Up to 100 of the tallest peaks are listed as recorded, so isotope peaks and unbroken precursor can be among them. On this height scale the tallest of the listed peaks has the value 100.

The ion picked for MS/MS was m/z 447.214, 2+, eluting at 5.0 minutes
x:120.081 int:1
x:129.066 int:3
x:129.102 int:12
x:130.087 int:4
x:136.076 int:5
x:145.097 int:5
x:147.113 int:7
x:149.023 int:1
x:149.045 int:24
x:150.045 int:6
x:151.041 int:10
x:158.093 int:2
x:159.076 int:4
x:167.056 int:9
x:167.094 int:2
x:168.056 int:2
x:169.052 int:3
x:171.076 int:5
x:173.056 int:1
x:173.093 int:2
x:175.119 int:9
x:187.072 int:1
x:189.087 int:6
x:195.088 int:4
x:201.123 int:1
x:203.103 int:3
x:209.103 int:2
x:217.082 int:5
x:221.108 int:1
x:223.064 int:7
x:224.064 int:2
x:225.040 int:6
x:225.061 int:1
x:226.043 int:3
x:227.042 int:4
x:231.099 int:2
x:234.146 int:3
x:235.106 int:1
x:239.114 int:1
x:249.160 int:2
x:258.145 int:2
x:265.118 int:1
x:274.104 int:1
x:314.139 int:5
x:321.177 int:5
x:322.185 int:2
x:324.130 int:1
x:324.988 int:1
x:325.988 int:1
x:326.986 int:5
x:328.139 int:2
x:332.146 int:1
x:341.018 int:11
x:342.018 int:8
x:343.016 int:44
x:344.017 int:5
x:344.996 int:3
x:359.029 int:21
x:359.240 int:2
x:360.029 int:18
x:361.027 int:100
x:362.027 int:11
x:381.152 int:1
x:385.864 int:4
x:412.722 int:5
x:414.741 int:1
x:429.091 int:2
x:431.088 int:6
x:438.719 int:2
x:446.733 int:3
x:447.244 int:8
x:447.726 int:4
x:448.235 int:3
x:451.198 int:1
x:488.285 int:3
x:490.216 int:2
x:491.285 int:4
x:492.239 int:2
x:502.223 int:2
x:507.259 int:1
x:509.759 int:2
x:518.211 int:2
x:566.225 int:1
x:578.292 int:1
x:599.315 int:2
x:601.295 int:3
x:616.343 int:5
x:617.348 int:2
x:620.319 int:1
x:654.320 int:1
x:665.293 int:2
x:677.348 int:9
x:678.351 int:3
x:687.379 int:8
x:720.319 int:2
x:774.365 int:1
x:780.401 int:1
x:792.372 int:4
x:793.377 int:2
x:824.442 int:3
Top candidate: TDGEGLSSK (prob. 0.90)
Chemical formula: C35H60N10O17
Matched peaks: 147.11 [y1], 234.15 [y2], 321.18 [y3], 491.29 [y5], 620.32 [y6], 677.35 [y7], 792.37 [y8], 217.08 [b2], 274.10 [b3], 129.10 [y1-H2O], 130.09 [y1-NH3], 774.37 [y8-H2O], 189.09 [a2], 678.35 [y7 iso1], 793.38 [y8 iso1]
Another precursor seems to contribute: DAHGHHAQEALR, 3+, precursor 447.89. Ions: 175.12 [y1], 187.07 [b2], 324.13 [b3], 359.24 [y3], 381.15 [b4], 488.29 [y4], 518.21 [b5], 616.34 [y5], 687.38 [y6], 824.44 [y7]

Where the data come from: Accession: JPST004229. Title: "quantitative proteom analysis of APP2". The sample under study is from Arabidopsis thaliana. enzyme=trypsin. These are HCD spectra acquired on Orbitrap Exploris 480.